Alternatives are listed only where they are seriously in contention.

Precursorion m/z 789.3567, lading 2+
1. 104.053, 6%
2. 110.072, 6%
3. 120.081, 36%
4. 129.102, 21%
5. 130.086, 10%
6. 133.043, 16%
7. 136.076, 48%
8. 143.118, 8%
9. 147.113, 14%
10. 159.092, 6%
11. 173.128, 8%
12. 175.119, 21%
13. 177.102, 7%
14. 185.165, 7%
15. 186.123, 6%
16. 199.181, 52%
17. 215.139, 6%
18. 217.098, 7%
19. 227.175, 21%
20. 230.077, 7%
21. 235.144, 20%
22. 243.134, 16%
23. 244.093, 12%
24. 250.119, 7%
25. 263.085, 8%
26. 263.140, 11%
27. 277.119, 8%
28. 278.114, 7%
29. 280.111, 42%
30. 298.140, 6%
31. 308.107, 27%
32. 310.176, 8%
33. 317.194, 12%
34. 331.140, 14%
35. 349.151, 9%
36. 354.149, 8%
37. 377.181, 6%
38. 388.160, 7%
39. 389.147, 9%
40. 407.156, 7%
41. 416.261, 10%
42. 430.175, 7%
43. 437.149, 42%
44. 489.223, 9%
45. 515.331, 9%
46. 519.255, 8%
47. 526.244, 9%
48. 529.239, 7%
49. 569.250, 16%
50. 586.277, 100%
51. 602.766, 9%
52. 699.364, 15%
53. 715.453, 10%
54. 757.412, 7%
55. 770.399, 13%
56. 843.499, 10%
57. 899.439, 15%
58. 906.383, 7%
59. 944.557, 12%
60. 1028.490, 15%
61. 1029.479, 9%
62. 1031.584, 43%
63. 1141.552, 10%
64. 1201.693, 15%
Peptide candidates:
#1 C[Carbamidomethyl]FELEEALPPGC[Carbamidomethyl]R (99%)
PTMs: carbamidomethylation on C1 and carbamidomethylation on C12
Formula: C67H104N18O22S2
Error: -1.6 ppm
Cleavages seen: 9 of 12
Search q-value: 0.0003
Residues the ladder does not order: C1-F2, P10-C12
Ion assignments: 175.12 -> y1 | 489.22 -> y4 | 586.28 -> y5 | 699.36 -> y6 | 770.40 -> y7 | 899.44 -> y8 | 1028.49 -> y9 | 308.11 -> b2 | 437.15 -> b3 | 569.25 -> y5-NH3 | 133.04 -> a1 | 280.11 -> a2 | 120.08 -> Imm-F

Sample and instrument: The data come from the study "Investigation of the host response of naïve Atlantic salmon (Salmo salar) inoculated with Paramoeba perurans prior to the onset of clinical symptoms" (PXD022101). Material from Salmo salar was analysed. Naive Atlantic salmon were challenged with the amoeba Paramoeba perurans, the cause of amoebic gill disease, and gill and serum were sampled from unchallenged controls and at 2, 3, 4, 7, 9, 11 and 14 days post-inoculation (four fish per timepoint). Label-free proteomics compared each timepoint with naive controls to characterise the early host immune response. This deposit holds serum runs only. Serum diluted in Tris/SDS buffer, reduced with DTT, FASP clean-up, iodoacetamide alkylation, trypsin digestion, C18 StageTip desalting; 60 min C18 nanoLC gradient, Q Exactive data-dependent top-12 HCD, label-free. The proteins had been digested by trypsin. Mass spectrometer Q Exactive, fragmentation HCD.